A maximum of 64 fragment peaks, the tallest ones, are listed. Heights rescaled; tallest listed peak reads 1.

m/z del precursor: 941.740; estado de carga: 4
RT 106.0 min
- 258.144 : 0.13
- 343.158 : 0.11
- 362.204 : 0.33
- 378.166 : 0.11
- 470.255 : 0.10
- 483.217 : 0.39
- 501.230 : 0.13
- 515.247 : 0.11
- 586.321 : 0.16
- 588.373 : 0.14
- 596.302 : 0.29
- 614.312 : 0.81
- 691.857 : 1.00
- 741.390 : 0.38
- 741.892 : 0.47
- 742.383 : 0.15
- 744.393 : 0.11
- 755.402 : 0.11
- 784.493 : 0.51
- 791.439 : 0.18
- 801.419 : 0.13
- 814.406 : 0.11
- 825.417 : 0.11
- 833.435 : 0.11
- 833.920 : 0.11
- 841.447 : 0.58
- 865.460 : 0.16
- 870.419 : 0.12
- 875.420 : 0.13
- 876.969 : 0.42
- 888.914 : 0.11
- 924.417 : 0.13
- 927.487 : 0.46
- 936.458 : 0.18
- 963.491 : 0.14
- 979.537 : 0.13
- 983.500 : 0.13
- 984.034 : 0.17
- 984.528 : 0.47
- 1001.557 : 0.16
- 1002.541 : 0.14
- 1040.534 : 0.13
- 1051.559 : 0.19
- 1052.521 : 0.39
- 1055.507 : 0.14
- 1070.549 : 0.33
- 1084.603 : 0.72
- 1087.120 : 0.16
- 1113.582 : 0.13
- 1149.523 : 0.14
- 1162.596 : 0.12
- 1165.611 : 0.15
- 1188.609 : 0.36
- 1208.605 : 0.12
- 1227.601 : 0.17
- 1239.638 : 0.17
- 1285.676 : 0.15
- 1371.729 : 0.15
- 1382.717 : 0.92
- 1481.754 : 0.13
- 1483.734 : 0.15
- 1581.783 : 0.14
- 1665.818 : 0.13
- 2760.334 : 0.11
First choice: VGSAADIPINISETDLSLLTATVVPPSGREEPC[Carbamidomethyl]LLK picked at isotope +1 [toss-up]; VGSAADIPIN[Deamidated]ISETDLSLLTATVVPPSGREEPC[Carbamidomethyl]LLK [long shot]
A deamidated peptide is hard to tell from a heavier isotope of the unmodified one.
Protein's organism: Homo sapiens
Assigned peaks (first sequence):
* 691.857 = y_12 2+
* 1382.717 = y_12
* 614.312 = b_7
* 841.447 = y_15 2+
* 741.892 = y_13 2+ 13C
* 984.528 = y_18 2+ 13C
* 927.487 = y_17 2+
* 876.969 = y_16 2+
* 483.217 = b_6-H2O
* 741.390 = y_13 2+
* 1188.609 = y_10
* 596.302 = b_7-H2O
* 1051.559 = b_11
* 984.034 = y_18 2+
* 586.321 = a_7
* 742.383 = y_6-NH3
* 1285.676 = y_11
* 1483.734 = b_15
* 501.230 = b_6
* 1665.818 = b_17-H2O
* 1481.754 = y_13

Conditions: The sample derives from Homo sapiens. Recorded for this sample: material: lung tissue; clinical group: adjacent non-malignant lung tissue; method: nanoLC-MS/MS, Q Exactive Plus, data-dependent, label-free. Enzyme used for proteolysis: trypsin. The technique used to fragment the peptides was HCD.